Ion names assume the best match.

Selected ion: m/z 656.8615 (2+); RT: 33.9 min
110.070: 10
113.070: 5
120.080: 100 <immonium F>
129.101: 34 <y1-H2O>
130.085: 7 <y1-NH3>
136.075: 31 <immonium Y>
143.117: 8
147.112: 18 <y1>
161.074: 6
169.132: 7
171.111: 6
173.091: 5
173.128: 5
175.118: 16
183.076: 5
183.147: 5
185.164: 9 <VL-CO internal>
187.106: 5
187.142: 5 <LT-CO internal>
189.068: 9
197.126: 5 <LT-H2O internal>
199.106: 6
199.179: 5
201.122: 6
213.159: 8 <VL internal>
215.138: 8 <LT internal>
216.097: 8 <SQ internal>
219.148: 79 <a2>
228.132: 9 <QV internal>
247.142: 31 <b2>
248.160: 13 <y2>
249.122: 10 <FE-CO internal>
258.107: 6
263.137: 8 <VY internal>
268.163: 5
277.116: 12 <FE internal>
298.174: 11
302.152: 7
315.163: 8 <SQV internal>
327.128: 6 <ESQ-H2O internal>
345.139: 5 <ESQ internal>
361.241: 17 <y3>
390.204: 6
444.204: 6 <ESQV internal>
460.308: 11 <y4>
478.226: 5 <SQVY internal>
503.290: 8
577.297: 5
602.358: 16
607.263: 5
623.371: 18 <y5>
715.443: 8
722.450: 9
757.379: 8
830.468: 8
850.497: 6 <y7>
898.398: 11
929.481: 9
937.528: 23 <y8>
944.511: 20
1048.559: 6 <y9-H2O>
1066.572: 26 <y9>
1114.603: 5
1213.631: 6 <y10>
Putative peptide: VFESQVYVLTK (prob. 99%)
Modifications: none
Monoisotopic mass: 1311.7075 Da
Precursor mass error: +0.8 ppm
Share of listed intensity explained: 68%
Residues the ladder does not order: Q5-V6

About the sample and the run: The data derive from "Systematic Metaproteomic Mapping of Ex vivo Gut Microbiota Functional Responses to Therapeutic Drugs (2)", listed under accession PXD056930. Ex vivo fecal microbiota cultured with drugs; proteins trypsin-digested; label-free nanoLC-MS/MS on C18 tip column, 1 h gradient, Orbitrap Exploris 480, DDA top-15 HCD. Experimental condition: organism: human gut metagenome; material: feces (ex vivo cultured gut microbiota). The proteins had been digested by trypsin. Spectra were acquired by HCD fragmentation; the instrument was Orbitrap Exploris 480.